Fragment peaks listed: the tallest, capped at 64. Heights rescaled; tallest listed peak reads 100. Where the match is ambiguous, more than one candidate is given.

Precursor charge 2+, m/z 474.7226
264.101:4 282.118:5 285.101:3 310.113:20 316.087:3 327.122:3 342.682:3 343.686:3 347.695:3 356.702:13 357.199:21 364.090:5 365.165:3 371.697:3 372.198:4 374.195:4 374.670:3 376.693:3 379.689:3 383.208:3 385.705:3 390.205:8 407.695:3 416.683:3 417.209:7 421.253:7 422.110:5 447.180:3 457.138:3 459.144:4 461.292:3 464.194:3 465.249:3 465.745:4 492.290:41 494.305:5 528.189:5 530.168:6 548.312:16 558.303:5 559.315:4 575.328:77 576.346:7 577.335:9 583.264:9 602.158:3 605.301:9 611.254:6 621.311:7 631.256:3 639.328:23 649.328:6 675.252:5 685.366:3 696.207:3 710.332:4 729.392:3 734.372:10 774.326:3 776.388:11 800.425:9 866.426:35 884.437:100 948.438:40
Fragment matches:
y3 421.253
y4 492.290
y5 639.328
y6 776.388
y7 2+ 417.209
b3 310.113
b5 528.189
b6 675.252
b7 774.326
y5-CH4SO 575.328
b6-CH4SO 611.254
a3 282.118
precursor 948.438
Hits:
#1 DGHM(ox)AFVR (confidence 0.99)
Modifications: oxidation on M4 | Formula: C40H61N13O12S | Monoisotopic mass: 947.4283 Da | Bonds covered: 7 of 7 | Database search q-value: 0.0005 | Neutral mass: 947.431 Da | Stretches of unproven order: none

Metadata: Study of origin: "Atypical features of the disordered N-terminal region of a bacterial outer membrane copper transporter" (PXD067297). Taxon: Caulobacter vibrioides NA1000. Sample conditions: strain: NA1000; medium: PYE. The sample was digested using trypsin. Which instrument? timsTOF Pro.